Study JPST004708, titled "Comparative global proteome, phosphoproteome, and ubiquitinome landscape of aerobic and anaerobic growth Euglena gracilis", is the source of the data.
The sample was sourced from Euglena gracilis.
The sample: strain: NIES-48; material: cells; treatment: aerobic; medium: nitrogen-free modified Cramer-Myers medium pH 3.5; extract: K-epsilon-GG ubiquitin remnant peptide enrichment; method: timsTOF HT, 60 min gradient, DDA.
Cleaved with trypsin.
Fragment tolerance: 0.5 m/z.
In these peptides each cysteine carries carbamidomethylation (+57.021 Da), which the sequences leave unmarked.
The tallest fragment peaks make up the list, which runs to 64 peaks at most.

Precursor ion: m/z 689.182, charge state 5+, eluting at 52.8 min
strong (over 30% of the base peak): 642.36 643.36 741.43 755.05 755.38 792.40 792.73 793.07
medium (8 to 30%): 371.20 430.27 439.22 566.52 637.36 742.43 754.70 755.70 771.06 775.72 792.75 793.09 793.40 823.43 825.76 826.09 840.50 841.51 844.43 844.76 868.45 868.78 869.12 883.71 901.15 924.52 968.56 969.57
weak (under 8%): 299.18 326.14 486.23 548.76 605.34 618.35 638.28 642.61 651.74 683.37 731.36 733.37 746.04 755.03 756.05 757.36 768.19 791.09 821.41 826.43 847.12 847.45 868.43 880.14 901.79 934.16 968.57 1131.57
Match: VFERMRVSEVYHGRLAM[Oxidation]LAIVGAVVPDILGK
Match confidence: 45%
Not ruled out: VFERM[Oxidation]RVSEVYHGRLAMLAIVGAVVPDILGK (45%)
The doubt is over which residue is modified.
Protein: Chloroplast light-harvesting complex I protein (Lhca5, A8HPC6)
Position in protein: 229-259
Fragment matches for the first candidate: 299.18 y3-H2O+, 371.20 y7++, 430.27 y4+, 637.36 y19+++, 642.36 y6+, 741.43 y7+, 742.43 y7+ isotope, 755.05 b19+++, 792.73 b20+++, 823.43 y8-NH3+, 825.76 b21+++, 840.50 y8+, 841.51 y8+ isotope, 844.76 b22+++, 868.45 b23+++, 901.15 b24+++, 968.56 y10+, 1131.57 b19++